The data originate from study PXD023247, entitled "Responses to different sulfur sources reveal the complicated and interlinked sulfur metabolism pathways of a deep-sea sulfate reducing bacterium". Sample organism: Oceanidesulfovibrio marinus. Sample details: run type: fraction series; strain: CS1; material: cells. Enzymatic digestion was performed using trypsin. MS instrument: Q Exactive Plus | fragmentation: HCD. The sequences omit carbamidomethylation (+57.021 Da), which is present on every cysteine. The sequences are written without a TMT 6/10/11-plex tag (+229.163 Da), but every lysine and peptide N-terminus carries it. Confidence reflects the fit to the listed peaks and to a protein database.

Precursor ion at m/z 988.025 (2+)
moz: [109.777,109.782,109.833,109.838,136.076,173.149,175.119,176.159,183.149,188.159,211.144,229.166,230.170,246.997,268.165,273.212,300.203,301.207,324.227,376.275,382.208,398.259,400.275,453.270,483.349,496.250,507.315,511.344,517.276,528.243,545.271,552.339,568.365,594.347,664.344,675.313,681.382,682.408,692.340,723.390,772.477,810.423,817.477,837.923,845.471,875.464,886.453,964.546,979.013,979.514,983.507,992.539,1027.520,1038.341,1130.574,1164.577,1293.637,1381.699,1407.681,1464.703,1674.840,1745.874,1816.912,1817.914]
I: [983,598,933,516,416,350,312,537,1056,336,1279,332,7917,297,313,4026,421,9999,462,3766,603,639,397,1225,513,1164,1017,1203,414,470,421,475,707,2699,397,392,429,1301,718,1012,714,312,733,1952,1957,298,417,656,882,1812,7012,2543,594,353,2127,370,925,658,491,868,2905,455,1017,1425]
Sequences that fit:
1) APLGNYFPYESMK - 99%
Modifications: only the fixed ones; Calculated monoisotopic mass: 1974.0327 Da; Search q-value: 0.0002; Protein: Hydrogenase (DQK91_21740, A0A6P1ZBM7); Residues the ladder does not order: none
Ions assigned: {"b1": 301.207, "whole tag": 230.170, "y6": 983.507, "a1": 273.212, "y1": 376.275, "y12": 1674.840, "y3": 594.347, "b7": 992.539, "y7": 1130.574, "b6": 845.471, "y12++": 837.923, "prec-NH3++": 979.514, "b5": 682.408, "int(PL)": 211.144, "b3": 511.344, "int(PL-CO)": 183.149, "y2": 507.315, "y4": 723.390, "y8": 1293.637, "prec-H2O++": 979.013, "y10": 1464.703, "a6": 817.477, "int(PLGNYF)": 692.340, "b4": 568.365, "b10": 1381.699, "a7": 964.546, "b2": 398.259, "int(PLGN)": 382.208, "a3": 483.349, "y9": 1407.681, "int(PLGNY)": 545.271, "y5": 886.453, "immonium Y": 136.076, "int(PLG)": 268.165}